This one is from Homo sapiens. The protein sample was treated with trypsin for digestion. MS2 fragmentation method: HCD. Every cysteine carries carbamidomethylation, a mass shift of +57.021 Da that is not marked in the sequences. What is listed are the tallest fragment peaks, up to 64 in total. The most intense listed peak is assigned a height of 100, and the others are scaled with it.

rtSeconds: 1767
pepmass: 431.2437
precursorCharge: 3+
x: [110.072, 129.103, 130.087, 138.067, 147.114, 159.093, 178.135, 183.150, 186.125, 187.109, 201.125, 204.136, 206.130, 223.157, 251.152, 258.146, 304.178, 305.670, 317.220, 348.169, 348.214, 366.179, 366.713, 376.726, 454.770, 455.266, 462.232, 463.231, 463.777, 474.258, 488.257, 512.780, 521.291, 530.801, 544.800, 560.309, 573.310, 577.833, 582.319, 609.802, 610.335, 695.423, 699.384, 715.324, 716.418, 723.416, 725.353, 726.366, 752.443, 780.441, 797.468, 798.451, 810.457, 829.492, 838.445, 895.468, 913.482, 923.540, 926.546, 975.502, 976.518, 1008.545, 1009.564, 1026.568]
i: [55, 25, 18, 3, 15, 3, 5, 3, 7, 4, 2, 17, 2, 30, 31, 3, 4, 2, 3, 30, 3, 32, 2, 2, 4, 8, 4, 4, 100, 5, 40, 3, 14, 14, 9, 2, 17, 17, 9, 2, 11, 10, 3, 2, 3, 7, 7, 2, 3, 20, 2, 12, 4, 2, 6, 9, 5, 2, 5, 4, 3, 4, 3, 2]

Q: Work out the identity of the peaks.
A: y1 +K at 147.114, y2 +G at 204.136, y3 +L at 317.220, y5 +EN at 560.309, y7 +IR at 829.492, y8 +P at 926.546, y8++ at 463.777, y9++ +D at 521.291, y10++ +L at 577.833, b2 +HL at 251.152, b3 +D at 366.179, b4 +P at 463.231, b6++ +IR at 366.713, b8 +EN at 975.502, b8++ at 488.257, b9++ +L at 544.800, b10++ +G at 573.310, y1-H2O at 129.103, y1-NH3 at 130.087, y2-H2O at 186.125, y2-NH3 at 187.109, y6-NH3 at 699.384, y8-H2O++ at 454.770, y8-NH3++ at 455.266, y9-NH3++ at 512.780, b3-H2O at 348.169, a2 at 223.157, int PIREN at 610.335, int PIRENL at 723.416, Imm-H at 110.072

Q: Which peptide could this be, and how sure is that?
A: HLDPIRENLGK
P(correct): 99%

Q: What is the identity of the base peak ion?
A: m/z 463.777 is assigned as y8++, that is, the last 8 residues (PIRENLGK), charge 2+.

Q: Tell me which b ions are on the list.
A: b2, b3, b4, b6, b8, b9 and b10.

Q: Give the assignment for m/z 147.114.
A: m/z 147.114 is y1: the last residue (K), charge 1+.